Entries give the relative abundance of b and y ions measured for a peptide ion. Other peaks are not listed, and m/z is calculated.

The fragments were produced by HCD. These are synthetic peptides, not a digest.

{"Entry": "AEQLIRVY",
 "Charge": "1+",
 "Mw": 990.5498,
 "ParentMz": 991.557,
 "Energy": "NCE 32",
 "peak_list": [
  {"MZ": 201.087, "relInt": 90, "ion": "b2"},
  {"MZ": 329.146, "relInt": 999, "ion": "b3"},
  {"MZ": 437.251, "relInt": 100, "ion": "y3"},
  {"MZ": 442.230, "relInt": 919, "ion": "b4"},
  {"MZ": 550.335, "relInt": 100, "ion": "y4"},
  {"MZ": 555.314, "relInt": 190, "ion": "b5"},
  {"MZ": 663.419, "relInt": 60, "ion": "y5"},
  {"MZ": 711.415, "relInt": 809, "ion": "b6"},
  {"MZ": 791.477, "relInt": 839, "ion": "y6"},
  {"MZ": 810.483, "relInt": 350, "ion": "b7"}
]}

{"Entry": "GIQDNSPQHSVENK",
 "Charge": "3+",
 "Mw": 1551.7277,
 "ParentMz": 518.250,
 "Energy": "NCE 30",
 "peak_list": [
  {"MZ": 147.113, "relInt": 340, "ion": "y1"},
  {"MZ": 171.113, "relInt": 450, "ion": "b2"},
  {"MZ": 261.156, "relInt": 490, "ion": "y2"},
  {"MZ": 299.171, "relInt": 90, "ion": "b3"},
  {"MZ": 357.182, "relInt": 90, "ion": "y6++"},
  {"MZ": 390.198, "relInt": 140, "ion": "y3"},
  {"MZ": 469.738, "relInt": 719, "ion": "y8++"},
  {"MZ": 489.267, "relInt": 110, "ion": "y4"},
  {"MZ": 513.254, "relInt": 460, "ion": "y9++"},
  {"MZ": 570.276, "relInt": 390, "ion": "y10++"},
  {"MZ": 576.299, "relInt": 380, "ion": "y5"},
  {"MZ": 627.789, "relInt": 999, "ion": "y11++"},
  {"MZ": 691.818, "relInt": 939, "ion": "y12++"},
  {"MZ": 713.358, "relInt": 350, "ion": "y6"},
  {"MZ": 841.416, "relInt": 90, "ion": "y7"},
  {"MZ": 938.469, "relInt": 430, "ion": "y8"},
  {"MZ": 1025.501, "relInt": 160, "ion": "y9"},
  {"MZ": 1139.544, "relInt": 80, "ion": "y10"}
]}

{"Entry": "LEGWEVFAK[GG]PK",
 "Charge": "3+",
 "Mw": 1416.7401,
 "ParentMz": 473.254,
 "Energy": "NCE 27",
 "peak_list": [
  {"MZ": 147.113, "relInt": 30, "ion": "y1"},
  {"MZ": 243.134, "relInt": 150, "ion": "b2"},
  {"MZ": 244.166, "relInt": 529, "ion": "y2"},
  {"MZ": 279.174, "relInt": 30, "ion": "y4++"},
  {"MZ": 300.155, "relInt": 60, "ion": "b3"},
  {"MZ": 352.708, "relInt": 210, "ion": "y5++"},
  {"MZ": 402.242, "relInt": 10, "ion": "y6++"},
  {"MZ": 486.235, "relInt": 100, "ion": "b4"},
  {"MZ": 486.303, "relInt": 400, "ion": "y3"},
  {"MZ": 557.341, "relInt": 939, "ion": "y4"},
  {"MZ": 559.803, "relInt": 10, "ion": "y8++"},
  {"MZ": 615.277, "relInt": 450, "ion": "b5"},
  {"MZ": 704.409, "relInt": 999, "ion": "y5"},
  {"MZ": 714.346, "relInt": 250, "ion": "b6"},
  {"MZ": 803.477, "relInt": 140, "ion": "y6"},
  {"MZ": 861.414, "relInt": 30, "ion": "b7"},
  {"MZ": 932.520, "relInt": 80, "ion": "y7"}
]}

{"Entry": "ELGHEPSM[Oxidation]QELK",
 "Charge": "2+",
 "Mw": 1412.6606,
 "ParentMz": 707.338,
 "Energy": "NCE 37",
 "peak_list": [
  {"MZ": 147.113, "relInt": 518, "ion": "y1"},
  {"MZ": 243.134, "relInt": 107, "ion": "b2"},
  {"MZ": 260.197, "relInt": 553, "ion": "y2"},
  {"MZ": 389.239, "relInt": 89, "ion": "y3"},
  {"MZ": 437.214, "relInt": 624, "ion": "b4"},
  {"MZ": 517.298, "relInt": 161, "ion": "y4"},
  {"MZ": 557.763, "relInt": 89, "ion": "y9++"},
  {"MZ": 566.257, "relInt": 642, "ion": "b5"},
  {"MZ": 586.274, "relInt": 36, "ion": "y10++"},
  {"MZ": 664.333, "relInt": 54, "ion": "y5"},
  {"MZ": 750.342, "relInt": 54, "ion": "b7"},
  {"MZ": 751.365, "relInt": 36, "ion": "y6"},
  {"MZ": 848.418, "relInt": 999, "ion": "y7"},
  {"MZ": 897.377, "relInt": 36, "ion": "b8"},
  {"MZ": 977.461, "relInt": 178, "ion": "y8"},
  {"MZ": 1025.436, "relInt": 89, "ion": "b9"},
  {"MZ": 1154.478, "relInt": 36, "ion": "b10"},
  {"MZ": 1171.541, "relInt": 89, "ion": "y10"}
]}

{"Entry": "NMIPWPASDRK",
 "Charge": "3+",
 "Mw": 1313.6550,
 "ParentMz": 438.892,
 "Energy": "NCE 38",
 "peak_list": [
  {"MZ": 147.113, "relInt": 30, "ion": "y1"},
  {"MZ": 246.091, "relInt": 130, "ion": "b2"},
  {"MZ": 303.214, "relInt": 130, "ion": "y2"},
  {"MZ": 337.185, "relInt": 100, "ion": "y6++"},
  {"MZ": 359.175, "relInt": 90, "ion": "b3"},
  {"MZ": 418.241, "relInt": 10, "ion": "y3"},
  {"MZ": 430.225, "relInt": 20, "ion": "y7++"},
  {"MZ": 478.751, "relInt": 10, "ion": "y8++"},
  {"MZ": 505.273, "relInt": 140, "ion": "y4"},
  {"MZ": 576.310, "relInt": 180, "ion": "y5"},
  {"MZ": 673.363, "relInt": 999, "ion": "y6"},
  {"MZ": 859.442, "relInt": 80, "ion": "y7"},
  {"MZ": 956.495, "relInt": 30, "ion": "y8"}
]}

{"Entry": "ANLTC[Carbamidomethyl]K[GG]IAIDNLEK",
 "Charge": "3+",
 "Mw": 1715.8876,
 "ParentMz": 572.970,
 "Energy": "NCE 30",
 "peak_list": [
  {"MZ": 147.113, "relInt": 100, "ion": "y1"},
  {"MZ": 186.087, "relInt": 440, "ion": "b2"},
  {"MZ": 276.155, "relInt": 70, "ion": "y2"},
  {"MZ": 299.171, "relInt": 110, "ion": "b3"},
  {"MZ": 366.200, "relInt": 30, "ion": "y6++"},
  {"MZ": 389.239, "relInt": 40, "ion": "y3"},
  {"MZ": 400.219, "relInt": 70, "ion": "b4"},
  {"MZ": 401.697, "relInt": 30, "ion": "b6++"},
  {"MZ": 503.282, "relInt": 150, "ion": "y4"},
  {"MZ": 560.250, "relInt": 30, "ion": "b5"},
  {"MZ": 579.330, "relInt": 50, "ion": "y9++"},
  {"MZ": 618.309, "relInt": 440, "ion": "y5"},
  {"MZ": 659.345, "relInt": 140, "ion": "y10++"},
  {"MZ": 709.869, "relInt": 190, "ion": "y11++"},
  {"MZ": 731.393, "relInt": 519, "ion": "y6"},
  {"MZ": 766.411, "relInt": 110, "ion": "y12++"},
  {"MZ": 802.430, "relInt": 999, "ion": "y7"},
  {"MZ": 823.433, "relInt": 30, "ion": "y13++"},
  {"MZ": 915.515, "relInt": 230, "ion": "y8"},
  {"MZ": 986.509, "relInt": 30, "ion": "b8"},
  {"MZ": 1157.652, "relInt": 50, "ion": "y9"}
]}

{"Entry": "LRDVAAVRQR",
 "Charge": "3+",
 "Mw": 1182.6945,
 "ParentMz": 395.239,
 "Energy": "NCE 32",
 "peak_list": [
  {"MZ": 175.119, "relInt": 320, "ion": "y1"},
  {"MZ": 193.113, "relInt": 20, "ion": "b3++"},
  {"MZ": 230.143, "relInt": 20, "ion": "y3++"},
  {"MZ": 242.648, "relInt": 10, "ion": "b4++"},
  {"MZ": 270.192, "relInt": 80, "ion": "b2"},
  {"MZ": 278.166, "relInt": 20, "ion": "b5++"},
  {"MZ": 279.677, "relInt": 40, "ion": "y4++"},
  {"MZ": 303.178, "relInt": 190, "ion": "y2"},
  {"MZ": 313.685, "relInt": 20, "ion": "b6++"},
  {"MZ": 315.196, "relInt": 40, "ion": "y5++"},
  {"MZ": 350.714, "relInt": 140, "ion": "y6++"},
  {"MZ": 385.219, "relInt": 430, "ion": "b3"},
  {"MZ": 400.248, "relInt": 819, "ion": "y7++"},
  {"MZ": 441.269, "relInt": 240, "ion": "b8++"},
  {"MZ": 457.762, "relInt": 999, "ion": "y8++"},
  {"MZ": 459.279, "relInt": 30, "ion": "y3"},
  {"MZ": 484.288, "relInt": 420, "ion": "b4"},
  {"MZ": 505.299, "relInt": 100, "ion": "b9++"},
  {"MZ": 535.812, "relInt": 10, "ion": "y9++"},
  {"MZ": 555.325, "relInt": 480, "ion": "b5"},
  {"MZ": 558.347, "relInt": 20, "ion": "y4"},
  {"MZ": 626.362, "relInt": 470, "ion": "b6"},
  {"MZ": 629.384, "relInt": 30, "ion": "y5"},
  {"MZ": 700.421, "relInt": 20, "ion": "y6"},
  {"MZ": 725.430, "relInt": 60, "ion": "b7"}
]}

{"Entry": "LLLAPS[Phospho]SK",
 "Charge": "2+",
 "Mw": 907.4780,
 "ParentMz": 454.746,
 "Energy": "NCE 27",
 "peak_list": [
  {"MZ": 147.113, "relInt": 130, "ion": "y1"},
  {"MZ": 227.175, "relInt": 999, "ion": "b2"},
  {"MZ": 234.145, "relInt": 70, "ion": "y2"},
  {"MZ": 249.602, "relInt": 20, "ion": "y4++"},
  {"MZ": 340.259, "relInt": 130, "ion": "b3"},
  {"MZ": 341.662, "relInt": 20, "ion": "y6++"},
  {"MZ": 398.204, "relInt": 30, "ion": "y7++"},
  {"MZ": 401.143, "relInt": 30, "ion": "y3"},
  {"MZ": 411.297, "relInt": 30, "ion": "b4"},
  {"MZ": 498.196, "relInt": 380, "ion": "y4"},
  {"MZ": 569.233, "relInt": 350, "ion": "y5"},
  {"MZ": 682.317, "relInt": 929, "ion": "y6"},
  {"MZ": 795.401, "relInt": 170, "ion": "y7"}
]}

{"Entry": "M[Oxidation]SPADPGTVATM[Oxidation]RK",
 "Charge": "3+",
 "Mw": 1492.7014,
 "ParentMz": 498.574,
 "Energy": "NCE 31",
 "peak_list": [
  {"MZ": 147.113, "relInt": 40, "ion": "y1"},
  {"MZ": 235.075, "relInt": 340, "ion": "b2"},
  {"MZ": 276.152, "relInt": 20, "ion": "y4++"},
  {"MZ": 303.214, "relInt": 20, "ion": "y2"},
  {"MZ": 311.671, "relInt": 50, "ion": "y5++"},
  {"MZ": 361.205, "relInt": 60, "ion": "y6++"},
  {"MZ": 411.729, "relInt": 30, "ion": "y7++"},
  {"MZ": 440.239, "relInt": 20, "ion": "y8++"},
  {"MZ": 450.249, "relInt": 20, "ion": "y3"},
  {"MZ": 488.766, "relInt": 999, "ion": "y9++"},
  {"MZ": 518.192, "relInt": 50, "ion": "b5"},
  {"MZ": 546.279, "relInt": 260, "ion": "y10++"},
  {"MZ": 551.297, "relInt": 120, "ion": "y4"},
  {"MZ": 581.798, "relInt": 170, "ion": "y11++"},
  {"MZ": 622.334, "relInt": 270, "ion": "y5"},
  {"MZ": 630.324, "relInt": 809, "ion": "y12++"},
  {"MZ": 672.266, "relInt": 10, "ion": "b7"},
  {"MZ": 673.840, "relInt": 100, "ion": "y13++"},
  {"MZ": 721.403, "relInt": 120, "ion": "y6"},
  {"MZ": 773.313, "relInt": 20, "ion": "b8"},
  {"MZ": 822.450, "relInt": 30, "ion": "y7"},
  {"MZ": 879.472, "relInt": 40, "ion": "y8"},
  {"MZ": 976.524, "relInt": 260, "ion": "y9"},
  {"MZ": 1091.551, "relInt": 40, "ion": "y10"},
  {"MZ": 1162.589, "relInt": 20, "ion": "y11"}
]}

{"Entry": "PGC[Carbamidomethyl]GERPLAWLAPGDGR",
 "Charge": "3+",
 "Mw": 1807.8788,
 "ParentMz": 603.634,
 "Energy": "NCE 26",
 "peak_list": [
  {"MZ": 155.081, "relInt": 70, "ion": "b2"},
  {"MZ": 232.140, "relInt": 260, "ion": "y2"},
  {"MZ": 251.124, "relInt": 360, "ion": "y5++"},
  {"MZ": 286.643, "relInt": 100, "ion": "y6++"},
  {"MZ": 315.112, "relInt": 60, "ion": "b3"},
  {"MZ": 329.142, "relInt": 40, "ion": "b6++"},
  {"MZ": 404.189, "relInt": 50, "ion": "y4"},
  {"MZ": 434.211, "relInt": 60, "ion": "b8++"},
  {"MZ": 436.225, "relInt": 10, "ion": "y8++"},
  {"MZ": 469.729, "relInt": 170, "ion": "b9++"},
  {"MZ": 501.242, "relInt": 999, "ion": "y5"},
  {"MZ": 562.769, "relInt": 609, "ion": "b10++"},
  {"MZ": 572.279, "relInt": 669, "ion": "y6"},
  {"MZ": 619.311, "relInt": 649, "ion": "b11++"},
  {"MZ": 654.830, "relInt": 480, "ion": "b12++"},
  {"MZ": 657.277, "relInt": 30, "ion": "b6"},
  {"MZ": 685.363, "relInt": 260, "ion": "y7"},
  {"MZ": 719.383, "relInt": 30, "ion": "y13++"},
  {"MZ": 747.894, "relInt": 200, "ion": "y14++"},
  {"MZ": 789.380, "relInt": 90, "ion": "b15++"},
  {"MZ": 827.910, "relInt": 250, "ion": "y15++"},
  {"MZ": 856.420, "relInt": 519, "ion": "y16++"},
  {"MZ": 867.414, "relInt": 40, "ion": "b8"},
  {"MZ": 871.442, "relInt": 70, "ion": "y8"},
  {"MZ": 938.451, "relInt": 230, "ion": "b9"},
  {"MZ": 942.479, "relInt": 30, "ion": "y9"},
  {"MZ": 1124.531, "relInt": 140, "ion": "b10"},
  {"MZ": 1237.615, "relInt": 80, "ion": "b11"},
  {"MZ": 1308.652, "relInt": 90, "ion": "b12"}
]}

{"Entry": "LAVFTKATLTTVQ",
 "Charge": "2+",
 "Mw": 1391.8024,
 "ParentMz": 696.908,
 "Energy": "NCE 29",
 "peak_list": [
  {"MZ": 147.076, "relInt": 999, "ion": "y1"},
  {"MZ": 185.128, "relInt": 310, "ion": "b2"},
  {"MZ": 246.145, "relInt": 380, "ion": "y2"},
  {"MZ": 284.197, "relInt": 120, "ion": "b3"},
  {"MZ": 347.193, "relInt": 30, "ion": "y3"},
  {"MZ": 448.240, "relInt": 60, "ion": "y4"},
  {"MZ": 473.292, "relInt": 30, "ion": "b9++"},
  {"MZ": 523.816, "relInt": 20, "ion": "b10++"},
  {"MZ": 532.313, "relInt": 30, "ion": "b5"},
  {"MZ": 561.324, "relInt": 30, "ion": "y5"},
  {"MZ": 731.445, "relInt": 80, "ion": "b7"},
  {"MZ": 832.493, "relInt": 130, "ion": "b8"},
  {"MZ": 945.577, "relInt": 210, "ion": "b9"},
  {"MZ": 962.552, "relInt": 70, "ion": "y9"},
  {"MZ": 1046.625, "relInt": 80, "ion": "b10"},
  {"MZ": 1109.620, "relInt": 130, "ion": "y10"},
  {"MZ": 1208.688, "relInt": 20, "ion": "y11"},
  {"MZ": 1246.741, "relInt": 80, "ion": "b12"}
]}

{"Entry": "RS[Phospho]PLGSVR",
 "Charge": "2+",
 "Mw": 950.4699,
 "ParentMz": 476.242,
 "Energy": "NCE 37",
 "peak_list": [
  {"MZ": 175.119, "relInt": 759, "ion": "y1"},
  {"MZ": 274.187, "relInt": 30, "ion": "y2"},
  {"MZ": 314.692, "relInt": 60, "ion": "y6++"},
  {"MZ": 324.107, "relInt": 440, "ion": "b2"},
  {"MZ": 361.219, "relInt": 20, "ion": "y3"},
  {"MZ": 418.241, "relInt": 240, "ion": "y4"},
  {"MZ": 531.325, "relInt": 80, "ion": "y5"},
  {"MZ": 534.244, "relInt": 20, "ion": "b4"},
  {"MZ": 591.265, "relInt": 30, "ion": "b5"},
  {"MZ": 628.378, "relInt": 999, "ion": "y6"},
  {"MZ": 777.365, "relInt": 30, "ion": "b7"}
]}

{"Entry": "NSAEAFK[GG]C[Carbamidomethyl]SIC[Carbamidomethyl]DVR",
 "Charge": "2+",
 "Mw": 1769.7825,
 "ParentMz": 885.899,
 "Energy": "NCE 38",
 "peak_list": [
  {"MZ": 175.119, "relInt": 270, "ion": "y1"},
  {"MZ": 202.082, "relInt": 280, "ion": "b2"},
  {"MZ": 273.119, "relInt": 240, "ion": "b3"},
  {"MZ": 274.187, "relInt": 999, "ion": "y2"},
  {"MZ": 389.214, "relInt": 60, "ion": "y3"},
  {"MZ": 402.162, "relInt": 180, "ion": "b4"},
  {"MZ": 549.245, "relInt": 110, "ion": "y4"},
  {"MZ": 576.268, "relInt": 60, "ion": "y8++"},
  {"MZ": 749.361, "relInt": 270, "ion": "y6"},
  {"MZ": 909.392, "relInt": 709, "ion": "y7"},
  {"MZ": 1151.530, "relInt": 360, "ion": "y8"},
  {"MZ": 1298.598, "relInt": 290, "ion": "y9"},
  {"MZ": 1369.635, "relInt": 230, "ion": "y10"},
  {"MZ": 1498.678, "relInt": 80, "ion": "y11"}
]}